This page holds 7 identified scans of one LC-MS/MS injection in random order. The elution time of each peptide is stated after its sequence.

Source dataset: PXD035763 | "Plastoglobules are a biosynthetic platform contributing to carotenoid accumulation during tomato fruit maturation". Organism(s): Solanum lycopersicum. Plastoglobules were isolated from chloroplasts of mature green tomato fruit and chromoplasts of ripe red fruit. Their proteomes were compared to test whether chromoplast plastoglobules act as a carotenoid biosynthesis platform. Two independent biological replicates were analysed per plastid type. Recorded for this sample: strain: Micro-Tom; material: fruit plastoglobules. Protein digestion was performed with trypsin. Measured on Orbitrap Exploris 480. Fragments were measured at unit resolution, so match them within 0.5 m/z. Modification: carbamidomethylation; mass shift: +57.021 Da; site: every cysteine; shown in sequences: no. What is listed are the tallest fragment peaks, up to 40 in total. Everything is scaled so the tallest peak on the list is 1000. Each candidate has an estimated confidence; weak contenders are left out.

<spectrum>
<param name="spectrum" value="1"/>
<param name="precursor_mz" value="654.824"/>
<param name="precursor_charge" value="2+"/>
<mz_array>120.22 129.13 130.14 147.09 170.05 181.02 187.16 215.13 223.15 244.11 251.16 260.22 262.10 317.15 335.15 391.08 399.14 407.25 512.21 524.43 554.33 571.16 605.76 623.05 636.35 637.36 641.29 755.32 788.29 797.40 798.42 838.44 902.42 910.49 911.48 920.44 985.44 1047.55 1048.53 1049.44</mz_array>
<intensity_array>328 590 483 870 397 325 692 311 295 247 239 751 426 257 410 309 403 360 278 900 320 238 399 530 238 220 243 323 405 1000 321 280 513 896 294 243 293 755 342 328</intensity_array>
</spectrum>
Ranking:
1) NM[Oxidation]HINEFFLK	confident
Fragment assignments: 120.22 = imm(F); 129.13 = y1-H2O; 147.09 = y1; 244.11 = b2-H2O; 260.22 = y2; 262.10 = b2; 399.14 = b3; 407.25 = y3; 512.21 = b4; 524.43 = y8^2+; 554.33 = y4; 755.32 = b6; 797.40 = y6; 798.42 = y6 iso1; 902.42 = b7; 910.49 = y7; 911.48 = y7 iso1; 1047.55 = y8; 1048.53 = y8 iso1
RT (min): 78.1

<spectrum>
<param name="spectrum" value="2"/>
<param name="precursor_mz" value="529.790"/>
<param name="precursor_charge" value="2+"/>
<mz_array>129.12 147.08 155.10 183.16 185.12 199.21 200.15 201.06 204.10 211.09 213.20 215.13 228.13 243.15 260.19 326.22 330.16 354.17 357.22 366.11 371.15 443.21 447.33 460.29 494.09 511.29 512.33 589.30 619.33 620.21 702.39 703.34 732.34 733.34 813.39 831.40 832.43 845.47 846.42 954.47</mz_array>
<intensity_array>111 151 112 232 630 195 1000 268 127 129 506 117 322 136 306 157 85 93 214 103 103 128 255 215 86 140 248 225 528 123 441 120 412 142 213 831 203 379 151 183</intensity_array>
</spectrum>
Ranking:
1) NLELEAELK	confident
Fragment assignments: 129.12 = y1-H2O; 147.08 = y1; 200.15 = a2; 211.09 = b2-NH3; 228.13 = b2; 243.15 = y2-NH3; 260.19 = y2; 357.22 = b3; 371.15 = y3-H2O; 443.21 = y4-NH3; 460.29 = y4; 589.30 = y5; 702.39 = y6; 703.34 = y6 iso1; 813.39 = y7-H2O; 831.40 = y7; 832.43 = y7 iso1
RT (min): 78.8

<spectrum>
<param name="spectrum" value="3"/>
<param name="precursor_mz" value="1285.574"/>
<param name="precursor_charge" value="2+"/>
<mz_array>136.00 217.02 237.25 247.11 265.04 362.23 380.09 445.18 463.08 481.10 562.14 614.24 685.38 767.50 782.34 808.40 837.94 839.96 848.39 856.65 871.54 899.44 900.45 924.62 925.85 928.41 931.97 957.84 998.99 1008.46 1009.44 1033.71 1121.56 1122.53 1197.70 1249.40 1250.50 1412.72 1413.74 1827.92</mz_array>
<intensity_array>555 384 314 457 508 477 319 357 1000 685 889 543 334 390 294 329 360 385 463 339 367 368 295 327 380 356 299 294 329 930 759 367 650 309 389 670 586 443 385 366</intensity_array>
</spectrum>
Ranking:
1) DTYTVYGPCTYQICYAYLYR	confident
Fragment assignments: 136.00 = imm(Y); 217.02 = b2; 362.23 = b3-H2O; 380.09 = b3; 463.08 = b4-H2O; 481.10 = b4; 562.14 = b5-H2O; 614.24 = y4; 685.38 = y5; 782.34 = b7-H2O; 848.39 = y6; 1008.46 = y7; 1009.44 = y7 iso1; 1121.56 = y8; 1122.53 = y8 iso1; 1249.40 = y9; 1250.50 = y9 iso1; 1412.72 = y10; 1413.74 = y10 iso1; 1827.92 = y14
RT (min): 115.7

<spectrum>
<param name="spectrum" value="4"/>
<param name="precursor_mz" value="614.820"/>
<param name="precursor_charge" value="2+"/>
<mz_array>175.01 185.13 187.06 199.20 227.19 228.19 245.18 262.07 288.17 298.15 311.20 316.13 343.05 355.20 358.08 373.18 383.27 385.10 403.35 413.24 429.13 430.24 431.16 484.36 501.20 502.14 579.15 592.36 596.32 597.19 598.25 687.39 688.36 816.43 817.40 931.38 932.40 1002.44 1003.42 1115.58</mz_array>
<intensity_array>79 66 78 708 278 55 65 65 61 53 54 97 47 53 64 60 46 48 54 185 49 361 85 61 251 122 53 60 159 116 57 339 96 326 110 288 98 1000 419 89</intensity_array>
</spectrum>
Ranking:
1) LIADEWAPASR	confident
Fragment assignments: 175.01 = y1; 199.20 = a2; 227.19 = b2; 245.18 = y2-NH3; 262.07 = y2; 298.15 = b3; 316.13 = y3-NH3; 385.10 = a4; 413.24 = b4; 430.24 = y4; 431.16 = y4 iso1; 501.20 = y5; 687.39 = y6; 688.36 = y6 iso1; 816.43 = y7; 817.40 = y7 iso1; 931.38 = y8; 932.40 = y8 iso1; 1002.44 = y9; 1003.42 = y9 iso1; 1115.58 = y10
RT (min): 77.8

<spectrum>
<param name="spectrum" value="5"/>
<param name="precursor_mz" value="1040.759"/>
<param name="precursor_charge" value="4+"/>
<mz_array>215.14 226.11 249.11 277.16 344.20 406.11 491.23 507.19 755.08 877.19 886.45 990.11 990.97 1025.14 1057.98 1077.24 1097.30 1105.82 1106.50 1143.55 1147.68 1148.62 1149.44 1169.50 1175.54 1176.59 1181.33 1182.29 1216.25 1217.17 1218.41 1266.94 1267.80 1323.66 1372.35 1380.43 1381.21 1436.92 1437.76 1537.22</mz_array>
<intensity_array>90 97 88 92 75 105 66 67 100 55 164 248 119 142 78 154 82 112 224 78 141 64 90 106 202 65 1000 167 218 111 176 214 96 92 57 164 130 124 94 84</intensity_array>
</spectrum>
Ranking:
1) ITFEEPQSGVTVINLTHTDVPEEDRYGNATVVENTER	confident
Fragment assignments: 215.14 = b2; 344.20 = b3-H2O; 491.23 = b4; 755.08 = y13^2+; 877.19 = y15^2+; 990.11 = y17^2+; 1025.14 = y27^3+; 1057.98 = y28^3+; 1077.24 = y29^3+; 1097.30 = y19^2+; 1147.68 = y20^2+; 1181.33 = y32^3+; 1216.25 = y21^2+; 1266.94 = y22^2+ or y34^3+; 1380.43 = y24^2+; 1436.92 = y25^2+; 1537.22 = y27^2+
RT (min): 101.0

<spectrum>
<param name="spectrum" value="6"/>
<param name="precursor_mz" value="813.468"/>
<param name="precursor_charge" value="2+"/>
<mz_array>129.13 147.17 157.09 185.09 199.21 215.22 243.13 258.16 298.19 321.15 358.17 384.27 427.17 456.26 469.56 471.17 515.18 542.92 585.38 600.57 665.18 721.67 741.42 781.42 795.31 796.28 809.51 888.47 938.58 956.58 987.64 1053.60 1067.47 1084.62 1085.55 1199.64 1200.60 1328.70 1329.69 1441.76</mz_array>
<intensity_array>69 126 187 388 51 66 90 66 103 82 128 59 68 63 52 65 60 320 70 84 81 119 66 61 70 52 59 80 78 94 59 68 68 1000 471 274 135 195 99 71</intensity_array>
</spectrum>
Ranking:
1) ALLEDPVFRPLVEK	confident
Fragment assignments: 129.13 = y1-H2O; 147.17 = y1; 157.09 = a2; 185.09 = b2; 258.16 = y2-H2O; 298.19 = b3; 358.17 = y3-NH3; 427.17 = b4; 471.17 = y4-NH3; 542.92 = y9^2+; 585.38 = y5; 600.57 = y10^2+; 665.18 = y11^2+; 721.67 = y12^2+; 741.42 = y6; 888.47 = y7; 987.64 = y8; 1067.47 = y9-NH3; 1084.62 = y9; 1085.55 = y9 iso1; 1199.64 = y10; 1200.60 = y10 iso1; 1328.70 = y11; 1329.69 = y11 iso1; 1441.76 = y12
RT (min): 101.5

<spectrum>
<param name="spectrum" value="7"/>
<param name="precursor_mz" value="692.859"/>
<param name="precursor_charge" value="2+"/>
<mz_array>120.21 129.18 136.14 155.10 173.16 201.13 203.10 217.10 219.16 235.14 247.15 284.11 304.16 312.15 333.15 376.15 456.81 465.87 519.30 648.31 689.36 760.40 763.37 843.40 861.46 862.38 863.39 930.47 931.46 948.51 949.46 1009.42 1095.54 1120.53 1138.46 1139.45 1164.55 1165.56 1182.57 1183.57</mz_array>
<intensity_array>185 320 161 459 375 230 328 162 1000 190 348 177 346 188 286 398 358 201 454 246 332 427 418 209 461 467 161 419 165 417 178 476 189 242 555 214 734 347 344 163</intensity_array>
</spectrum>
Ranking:
1) KFVENAATSFSIA	confident
Fragment assignments: 120.21 = imm(F); 203.10 = y2; 465.87 = b9-H2O^2+; 648.31 = b12^2+; 689.36 = b6; 760.40 = b7; 843.40 = b8-H2O; 861.46 = b8; 930.47 = b9-H2O; 948.51 = b9; 949.46 = b9 iso1; 1095.54 = b10; 1164.55 = b11-H2O; 1165.56 = b11-H2O iso1; 1182.57 = b11; 1183.57 = b11 iso1
RT (min): 86.9